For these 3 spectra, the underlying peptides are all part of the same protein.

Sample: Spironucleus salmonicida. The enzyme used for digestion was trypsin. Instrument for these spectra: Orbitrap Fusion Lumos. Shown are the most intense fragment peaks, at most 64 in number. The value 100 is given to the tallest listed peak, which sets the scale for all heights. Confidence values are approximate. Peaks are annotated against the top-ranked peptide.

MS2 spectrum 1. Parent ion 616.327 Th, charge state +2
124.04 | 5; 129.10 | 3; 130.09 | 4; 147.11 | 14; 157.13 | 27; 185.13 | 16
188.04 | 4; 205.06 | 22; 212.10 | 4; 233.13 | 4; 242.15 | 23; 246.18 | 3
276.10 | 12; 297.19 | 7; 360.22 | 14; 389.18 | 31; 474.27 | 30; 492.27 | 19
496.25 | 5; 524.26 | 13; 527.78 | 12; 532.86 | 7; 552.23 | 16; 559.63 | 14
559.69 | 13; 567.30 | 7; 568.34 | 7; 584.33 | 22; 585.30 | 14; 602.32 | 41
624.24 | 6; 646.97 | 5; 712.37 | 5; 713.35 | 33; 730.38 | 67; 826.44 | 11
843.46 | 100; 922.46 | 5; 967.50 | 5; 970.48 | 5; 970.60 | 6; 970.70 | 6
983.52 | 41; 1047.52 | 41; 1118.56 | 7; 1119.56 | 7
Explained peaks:
- y7, 843.46
- y6, 730.38
- y9, 1047.52
- y5, 602.32
- y9-CH4SO, 983.52
- y6-NH3, 713.35
- b4, 389.18
- y4, 474.27
- a2, 157.13
- b3, 242.15
- internal-GM(ox), 205.06
- precursor-CH4SO^2+, 584.33
- y9-CH4SO^2+, 492.27
- b2, 185.13
- y3, 360.22
- y1, 147.11
- y5-NH3, 585.30
- y9^2+, 524.26
- internal-AGM(ox), 276.10
- y7-NH3, 826.44
- y10 isotope, 1119.56
- y10, 1118.56
- y1-NH3, 130.09
- y2, 246.18
- y1-H2O, 129.10
Candidate: LAGM(ox)LQQNNVK
Certainty: 99%
Other possibilities: -

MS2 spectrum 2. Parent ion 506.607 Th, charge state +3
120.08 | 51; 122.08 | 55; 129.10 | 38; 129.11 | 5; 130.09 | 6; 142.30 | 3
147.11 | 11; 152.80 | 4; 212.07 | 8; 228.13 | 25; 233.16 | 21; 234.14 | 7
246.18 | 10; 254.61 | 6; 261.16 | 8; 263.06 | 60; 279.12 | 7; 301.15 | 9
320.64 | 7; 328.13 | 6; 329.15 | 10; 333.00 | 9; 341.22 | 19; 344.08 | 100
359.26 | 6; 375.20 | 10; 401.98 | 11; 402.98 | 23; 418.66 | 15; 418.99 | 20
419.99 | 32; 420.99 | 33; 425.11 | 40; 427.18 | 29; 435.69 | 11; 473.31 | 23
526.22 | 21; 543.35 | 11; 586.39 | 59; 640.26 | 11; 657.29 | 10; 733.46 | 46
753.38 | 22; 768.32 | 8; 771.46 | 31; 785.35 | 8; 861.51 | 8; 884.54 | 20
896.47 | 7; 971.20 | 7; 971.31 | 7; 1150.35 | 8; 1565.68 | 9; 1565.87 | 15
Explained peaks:
- y5, 586.39
- Imm-F, 120.08
- y6, 733.46
- y1-H2O, 129.10
- y4, 473.31
- b5-NH3, 526.22
- internal-LNI, 341.22
- b6-NH3, 640.26
- y1, 147.11
- b6, 657.29
- y2, 246.18
- internal-FLN, 375.20
- b6^2+, 329.15
- b3, 301.15
- b7-NH3, 768.32
- y7, 861.51
- b7, 785.35
- b6-NH3^2+, 320.64
- y3, 359.26
- y1-NH3, 130.09
Candidate: KGDQNNQFLNIVK
Certainty: 99%
Other possibilities: -

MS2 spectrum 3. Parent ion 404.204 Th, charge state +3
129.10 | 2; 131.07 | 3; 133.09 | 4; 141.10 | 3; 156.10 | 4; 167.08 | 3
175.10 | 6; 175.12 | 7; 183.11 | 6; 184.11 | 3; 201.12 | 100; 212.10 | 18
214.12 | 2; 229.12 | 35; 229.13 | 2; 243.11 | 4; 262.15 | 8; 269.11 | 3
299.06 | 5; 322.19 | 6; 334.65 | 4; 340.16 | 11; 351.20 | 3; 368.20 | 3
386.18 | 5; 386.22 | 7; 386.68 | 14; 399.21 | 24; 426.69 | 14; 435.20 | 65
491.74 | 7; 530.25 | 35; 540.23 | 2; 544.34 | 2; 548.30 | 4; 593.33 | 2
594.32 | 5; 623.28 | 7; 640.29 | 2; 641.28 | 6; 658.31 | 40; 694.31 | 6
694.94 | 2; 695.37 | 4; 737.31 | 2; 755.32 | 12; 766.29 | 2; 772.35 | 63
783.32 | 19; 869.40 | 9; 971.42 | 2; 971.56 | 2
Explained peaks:
- a2, 201.12
- y7^2+, 435.20
- y6, 772.35
- y5, 658.31
- y4, 530.25
- b2, 229.12
- y3, 399.21
- internal-PN, 212.10
- y6^2+, 386.68
- y7-NH3^2+, 426.69
- y6-NH3, 755.32
- internal-PNQ, 340.16
- y7, 869.40
- y2, 262.15
- y8^2+, 491.74
- y1, 175.12
- y5-NH3, 641.28
- internal-NQ, 243.11
- internal-PN-CO, 184.11
- internal-MH, 269.11
- y5-H2O, 640.29
Candidate: DLLPNQMHSR
Certainty: 99%
Other possibilities: -

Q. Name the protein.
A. histidine--tRNA ligase (SS50377_13094, V6LQI7).

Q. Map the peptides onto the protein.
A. KGDQNNQFLNIVK (169-181), DLLPNQMHSR (349-358), LAGMLQQNNVK (693-703).

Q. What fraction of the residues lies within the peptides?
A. 4% of the protein: 34 of 811 residues.